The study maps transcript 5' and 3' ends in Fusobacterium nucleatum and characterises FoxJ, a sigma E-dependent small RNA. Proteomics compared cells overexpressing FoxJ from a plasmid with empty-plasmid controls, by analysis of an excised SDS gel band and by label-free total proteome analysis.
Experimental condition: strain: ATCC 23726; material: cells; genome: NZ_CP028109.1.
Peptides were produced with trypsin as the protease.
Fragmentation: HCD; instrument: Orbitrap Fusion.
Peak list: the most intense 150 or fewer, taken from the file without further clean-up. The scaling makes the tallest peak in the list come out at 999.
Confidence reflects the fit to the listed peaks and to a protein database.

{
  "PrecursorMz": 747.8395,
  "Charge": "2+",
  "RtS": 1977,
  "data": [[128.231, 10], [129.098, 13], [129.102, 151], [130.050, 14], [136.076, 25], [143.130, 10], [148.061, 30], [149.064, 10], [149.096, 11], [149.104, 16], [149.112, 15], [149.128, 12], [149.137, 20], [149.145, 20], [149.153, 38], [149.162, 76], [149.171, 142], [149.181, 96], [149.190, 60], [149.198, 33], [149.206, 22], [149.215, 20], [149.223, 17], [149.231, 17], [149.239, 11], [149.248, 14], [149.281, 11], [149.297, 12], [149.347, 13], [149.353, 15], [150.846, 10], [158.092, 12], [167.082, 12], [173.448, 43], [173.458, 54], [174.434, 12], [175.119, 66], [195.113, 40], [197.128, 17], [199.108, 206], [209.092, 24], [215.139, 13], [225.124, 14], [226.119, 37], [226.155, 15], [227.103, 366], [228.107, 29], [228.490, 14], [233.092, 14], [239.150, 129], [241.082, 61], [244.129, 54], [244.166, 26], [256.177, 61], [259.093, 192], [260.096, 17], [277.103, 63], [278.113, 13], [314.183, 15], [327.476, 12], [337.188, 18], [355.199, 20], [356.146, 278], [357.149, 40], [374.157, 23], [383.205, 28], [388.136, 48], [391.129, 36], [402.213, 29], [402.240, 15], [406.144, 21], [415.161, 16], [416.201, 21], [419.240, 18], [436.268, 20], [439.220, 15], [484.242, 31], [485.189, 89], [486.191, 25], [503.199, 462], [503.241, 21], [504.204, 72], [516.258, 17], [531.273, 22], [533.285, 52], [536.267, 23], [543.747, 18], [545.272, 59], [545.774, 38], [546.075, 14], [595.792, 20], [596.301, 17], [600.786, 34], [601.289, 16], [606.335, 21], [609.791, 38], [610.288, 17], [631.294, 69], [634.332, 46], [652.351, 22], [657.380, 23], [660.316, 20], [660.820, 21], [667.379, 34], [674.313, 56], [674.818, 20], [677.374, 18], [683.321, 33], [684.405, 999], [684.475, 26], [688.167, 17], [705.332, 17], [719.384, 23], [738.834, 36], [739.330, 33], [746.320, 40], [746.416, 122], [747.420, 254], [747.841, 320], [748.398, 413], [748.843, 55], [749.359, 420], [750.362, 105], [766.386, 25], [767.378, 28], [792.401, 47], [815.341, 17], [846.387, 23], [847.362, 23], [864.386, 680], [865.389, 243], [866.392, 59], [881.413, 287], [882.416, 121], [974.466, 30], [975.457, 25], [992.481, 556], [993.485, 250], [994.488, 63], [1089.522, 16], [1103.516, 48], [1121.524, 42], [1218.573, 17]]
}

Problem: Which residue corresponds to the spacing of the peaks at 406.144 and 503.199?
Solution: The peaks are 97.055 apart, matching proline (P) with residue mass 97.053.

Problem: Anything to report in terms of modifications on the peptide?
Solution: Nope.

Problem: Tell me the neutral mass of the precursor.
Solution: Multiplying (m/z − 1.00728) by 2 gives a neutral mass of 1493.664 Da.

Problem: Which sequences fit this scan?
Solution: VRYNTDDKPEEE, probability 0.99

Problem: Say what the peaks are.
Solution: 130.050 y1-H2O, 136.076 imm Y, 148.061 y1, 199.108 int(PE-CO), 209.092 int(PE-H2O), 226.155 int(KP), 227.103 int(PE), 228.107 int(PE) M+1, 239.150 b2-NH3, 244.129 int(DK), 256.177 b2, 259.093 y2-H2O, 260.096 y2-H2O M+1, 277.103 y2, 278.113 int(YN), 337.188 int(KPE-H2O), 355.199 int(KPE), 356.146 int(PEE), 357.149 int(PEE) M+1, 388.136 y3-H2O, 402.213 b3-NH3, 406.144 y3, 419.240 b3, 484.242 int(KPEE), 485.189 y4-H2O, 486.191 y4-H2O M+1, 503.199 y4, 504.204 y4 M+1, 516.258 b4-NH3, 533.285 b4, 536.267 b9-H2O^2, 545.272 b9^2, 545.774 b9^2 M+1, 600.786 b10-H2O^2, 601.289 b10-H2O^2 M+1, 606.335 a5, 609.791 b10^2, 610.288 b10^2 M+1, 631.294 y5, 634.332 b5, 674.313 b11^2, 674.818 b11^2 M+1, 738.834 precursor-H2O^2, 739.330 precursor-H2O^2 M+1, 747.841 precursor^2, 847.362 b7-NH3, 864.386 b7, 865.389 b7 M+1, 866.392 b7 M+2, 974.466 b8-H2O, 975.457 b8-NH3, 992.481 b8, 993.485 b8 M+1, 994.488 b8 M+2, 1218.573 b10

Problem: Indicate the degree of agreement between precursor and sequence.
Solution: Compared with the calculated m/z (747.8390), the error amounts to +0.7 ppm.

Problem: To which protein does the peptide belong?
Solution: DNA-directed RNA polymerase subunit beta' (rpoC, Q8RHI7), residues 1308 to 1319.

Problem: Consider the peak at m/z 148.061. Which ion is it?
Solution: At m/z 148.061: y1, corresponding to the last residue (E), charge 1+.